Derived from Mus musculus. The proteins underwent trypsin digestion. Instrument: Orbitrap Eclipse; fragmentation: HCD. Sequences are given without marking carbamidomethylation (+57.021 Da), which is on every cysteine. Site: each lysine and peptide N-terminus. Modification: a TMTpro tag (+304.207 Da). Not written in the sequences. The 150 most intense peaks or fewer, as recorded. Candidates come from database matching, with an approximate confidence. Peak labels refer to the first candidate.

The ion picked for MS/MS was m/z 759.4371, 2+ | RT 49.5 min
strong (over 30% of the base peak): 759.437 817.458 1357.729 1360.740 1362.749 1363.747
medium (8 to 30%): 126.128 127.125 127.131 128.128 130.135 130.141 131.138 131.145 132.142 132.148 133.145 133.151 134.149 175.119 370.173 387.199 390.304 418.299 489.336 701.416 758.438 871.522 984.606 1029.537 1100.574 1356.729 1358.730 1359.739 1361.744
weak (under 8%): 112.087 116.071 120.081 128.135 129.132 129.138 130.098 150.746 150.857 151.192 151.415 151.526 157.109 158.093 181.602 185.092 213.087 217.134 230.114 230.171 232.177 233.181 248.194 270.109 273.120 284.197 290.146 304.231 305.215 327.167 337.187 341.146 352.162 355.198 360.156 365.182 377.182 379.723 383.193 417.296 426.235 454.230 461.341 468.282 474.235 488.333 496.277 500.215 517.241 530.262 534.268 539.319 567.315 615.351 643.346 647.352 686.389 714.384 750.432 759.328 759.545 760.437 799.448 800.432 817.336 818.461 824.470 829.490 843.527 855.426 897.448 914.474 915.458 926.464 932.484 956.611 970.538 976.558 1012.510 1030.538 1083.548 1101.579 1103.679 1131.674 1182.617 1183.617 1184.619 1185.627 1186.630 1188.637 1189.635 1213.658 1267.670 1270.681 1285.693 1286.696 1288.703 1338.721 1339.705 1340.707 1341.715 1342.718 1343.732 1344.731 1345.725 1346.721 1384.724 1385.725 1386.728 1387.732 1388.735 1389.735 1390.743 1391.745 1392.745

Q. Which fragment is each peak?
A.
| m/z | ion |
|---|---|
| 175.119 | y(1) |
| 290.146 | y(2) |
| 387.199 | y(3) |
| 534.268 | y(4) |
| 647.352 | y(5) |
| 817.458 | y(7) |
| 932.484 | y(8) |
| 1029.537 | y(9) |
| 1100.574 | y(10) |
| 418.299 | b(1) |
| 489.336 | b(2) |
| 701.416 | b(4) |
| 871.522 | b(6) |
| 984.606 | b(7) |
| 1131.674 | b(8) |
| 157.109 | y(1)-H2O |
| 158.093 | y(1)-NH3 |
| 273.120 | y(2)-NH3 |
| 370.173 | y(3)-NH3 |
| 517.241 | y(4)-NH3 |
| 799.448 | y(7)-H2O |
| 800.432 | y(7)-NH3 |
| 914.474 | y(8)-H2O |
| 915.458 | y(8)-NH3 |
| 1012.510 | y(9)-NH3 |
| 1083.548 | y(10)-NH3 |
| 390.304 | a(1) |
| 461.341 | a(2) |
| 843.527 | a(6) |
| 956.611 | a(7) |
| 1103.679 | a(8) |
| 750.432 | parent-H2O++ |
| 759.437 | parent++ |
| 185.092 | int(PD-CO) |
| 213.087 | int(PD) |
| 270.109 | int(PDG) |
| 284.197 | int(GLI) |
| 341.146 | int(APDG) |
| 360.156 | int(FPD) |
| 383.193 | int(PDGL) |
| 496.277 | int(PDGLI) |
| 643.346 | int(PDGLIF) |
| 112.087 | Imm-R-NH3 |
| 120.081 | Imm-F |
| 305.215 | intact tag |
| 126.128 | reporter ion |
| 127.125 | reporter ion |
| 127.131 | reporter ion |
| 128.128 | reporter ion |
| 128.135 | reporter ion |
| 129.132 | reporter ion |
| 129.138 | reporter ion |
| 130.135 | reporter ion |
| 130.141 | reporter ion |
| 131.138 | reporter ion |
| 131.145 | reporter ion |
| 132.142 | reporter ion |
| 132.148 | reporter ion |
| 133.145 | reporter ion |
| 133.151 | reporter ion |
| 134.149 | reporter ion |
| 818.461 | y(7) isotope |
| 1030.538 | y(9) isotope |
| 1101.579 | y(10) isotope |

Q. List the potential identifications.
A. LAPDGLIFPDR
Estimated confidence: confident, 99%